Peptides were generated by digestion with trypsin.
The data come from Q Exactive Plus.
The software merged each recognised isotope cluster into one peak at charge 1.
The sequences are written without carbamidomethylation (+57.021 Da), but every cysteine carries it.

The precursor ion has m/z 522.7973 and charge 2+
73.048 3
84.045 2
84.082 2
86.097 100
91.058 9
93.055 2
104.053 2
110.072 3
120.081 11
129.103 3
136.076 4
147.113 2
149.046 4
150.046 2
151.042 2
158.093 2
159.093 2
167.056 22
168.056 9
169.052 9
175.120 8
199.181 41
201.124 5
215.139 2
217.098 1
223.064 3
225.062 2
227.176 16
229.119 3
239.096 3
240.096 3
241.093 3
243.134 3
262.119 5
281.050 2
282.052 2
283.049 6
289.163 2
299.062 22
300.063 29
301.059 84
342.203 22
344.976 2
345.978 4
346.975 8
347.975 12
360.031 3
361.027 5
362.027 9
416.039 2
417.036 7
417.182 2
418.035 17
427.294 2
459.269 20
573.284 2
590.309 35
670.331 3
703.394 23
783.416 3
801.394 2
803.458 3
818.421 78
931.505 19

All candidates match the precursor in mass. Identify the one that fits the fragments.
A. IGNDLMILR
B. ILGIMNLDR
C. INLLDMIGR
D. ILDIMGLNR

(D)

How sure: 0.99
Labelled peaks: imm(L/I) (86.097), imm(M) (104.053), y1-NH3 (158.093), y1 (175.120), a2 (199.181), internal LD-CO (201.124), b2 (227.176), internal LD (229.119), y2 (289.163), b3 (342.203), internal DIMG (417.182), y4 (459.269), y5-NH3 (573.284), y5 (590.309), y6 (703.394), y7-NH3 (801.394), y7 (818.421), y8 (931.505)